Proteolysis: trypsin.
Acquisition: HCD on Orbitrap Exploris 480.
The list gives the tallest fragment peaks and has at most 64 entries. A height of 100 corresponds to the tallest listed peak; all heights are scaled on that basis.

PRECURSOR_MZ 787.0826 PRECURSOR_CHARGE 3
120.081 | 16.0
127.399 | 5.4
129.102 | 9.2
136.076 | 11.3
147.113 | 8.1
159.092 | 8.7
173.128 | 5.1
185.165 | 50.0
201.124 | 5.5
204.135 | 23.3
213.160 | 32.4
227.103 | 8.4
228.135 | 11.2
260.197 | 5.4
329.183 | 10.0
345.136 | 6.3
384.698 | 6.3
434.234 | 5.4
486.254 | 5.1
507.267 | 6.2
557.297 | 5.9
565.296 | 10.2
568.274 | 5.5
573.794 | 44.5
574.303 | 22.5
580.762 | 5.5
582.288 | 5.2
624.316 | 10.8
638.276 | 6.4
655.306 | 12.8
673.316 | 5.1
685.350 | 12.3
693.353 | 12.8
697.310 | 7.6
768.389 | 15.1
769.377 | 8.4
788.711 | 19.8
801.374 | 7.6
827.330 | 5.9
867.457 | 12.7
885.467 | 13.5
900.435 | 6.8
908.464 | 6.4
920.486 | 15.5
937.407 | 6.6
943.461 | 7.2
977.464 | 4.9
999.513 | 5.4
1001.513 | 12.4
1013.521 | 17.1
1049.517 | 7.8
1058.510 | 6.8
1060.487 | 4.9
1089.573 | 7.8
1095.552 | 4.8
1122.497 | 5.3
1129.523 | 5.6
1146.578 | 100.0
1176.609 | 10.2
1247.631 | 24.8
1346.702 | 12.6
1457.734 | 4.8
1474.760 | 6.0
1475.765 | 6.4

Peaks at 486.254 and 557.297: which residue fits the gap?
Here the gap is 71.043, a match for alanine (A) with its residue mass of 71.037.

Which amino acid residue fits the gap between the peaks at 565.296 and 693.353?
Observed 128.057, residue mass 128.059, matched to glutamine (Q).

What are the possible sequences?
IVSGEAQTVQVTPENLQDFVGK (confidence 90%)

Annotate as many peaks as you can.
147.11  y1+
204.14  y2+
565.30  y5+
693.35  y6+
920.49  y8+
1049.52  y9+
1146.58  y10+
573.79  y10++
1247.63  y11+
624.32  y11++
1346.70  y12+
1474.76  y13+
213.16  b2+
486.25  b5+
557.30  b6+
685.35  b7+
885.47  b9+
1013.52  b10+
129.10  y1-H2O+
1457.73  y13-NH3+
768.39  b8-H2O+
769.38  b8-NH3+
867.46  b9-H2O+
1095.55  b11-NH3+
185.17  a2+
173.13  internal TV-CO
201.12  internal TV
227.10  internal PE
228.14  internal VQ
329.18  internal QTV
582.29  internal PENLQ
697.31  internal PENLQD
120.08  immonium F
1475.77  y13+ iso1

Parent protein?
Lon protease homolog, mitochondrial (Lonp1, Q8CGK3), residues 716 to 737.

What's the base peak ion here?
The peak at m/z 1146.578 is assigned to y10+, which represents the last 10 residues (PENLQDFVGK), charge 1+.